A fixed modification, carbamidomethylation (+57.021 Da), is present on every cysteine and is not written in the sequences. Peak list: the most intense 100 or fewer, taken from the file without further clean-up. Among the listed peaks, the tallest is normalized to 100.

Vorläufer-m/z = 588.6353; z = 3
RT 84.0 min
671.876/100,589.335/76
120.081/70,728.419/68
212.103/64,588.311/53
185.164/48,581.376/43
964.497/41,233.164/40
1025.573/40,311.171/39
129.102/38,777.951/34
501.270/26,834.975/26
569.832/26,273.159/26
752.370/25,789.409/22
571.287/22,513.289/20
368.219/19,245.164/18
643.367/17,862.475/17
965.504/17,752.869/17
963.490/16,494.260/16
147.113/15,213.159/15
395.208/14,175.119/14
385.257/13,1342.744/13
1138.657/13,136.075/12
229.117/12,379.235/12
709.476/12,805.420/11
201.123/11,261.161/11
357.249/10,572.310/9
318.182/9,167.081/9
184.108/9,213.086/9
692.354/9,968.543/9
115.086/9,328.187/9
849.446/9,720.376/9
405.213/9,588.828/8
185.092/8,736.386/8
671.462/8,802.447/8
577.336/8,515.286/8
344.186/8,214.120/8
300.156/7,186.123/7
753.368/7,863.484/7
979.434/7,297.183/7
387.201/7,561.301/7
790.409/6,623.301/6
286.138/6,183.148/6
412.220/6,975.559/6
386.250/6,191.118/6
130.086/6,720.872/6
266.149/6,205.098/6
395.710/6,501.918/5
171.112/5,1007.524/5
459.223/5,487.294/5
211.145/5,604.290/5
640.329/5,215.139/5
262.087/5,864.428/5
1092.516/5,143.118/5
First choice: FLPDKAIDLM[Oxidation]DEAAAK (good)
Chemical formula: C78H126N18O26S | Monoisotopic mass: 1762.8811 Da | Precursor error: +1.7 ppm | Stretches of unproven order: F1-L2, P3-A6, D8-M10, D11-A15
Identified fragments: 120.08 immonium F, 129.10 y1-H2O, 130.09 y1-NH3, 147.11 y1, 201.12 y2-NH3, 233.16 a2, 261.16 b2, 501.92 y14(3+), 604.29 y6, 752.37 y14(2+), 752.87 y14(2+) M+1, 753.37 y14(2+) M+2, 979.43 y9, 1092.52 y10
Probable second peptide in the scan: VIDLLEPYSK (2+), giving 213.16 b2, 328.19 b3, 494.26 y4, 623.30 y5, 736.39 y6, 964.50 y8

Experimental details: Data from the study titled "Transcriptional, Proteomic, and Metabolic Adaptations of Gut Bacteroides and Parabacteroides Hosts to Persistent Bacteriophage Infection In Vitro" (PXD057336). Protease used: trypsin. Tandem mass spectra were obtained on Orbitrap Exploris 480 by means of HCD fragmentation.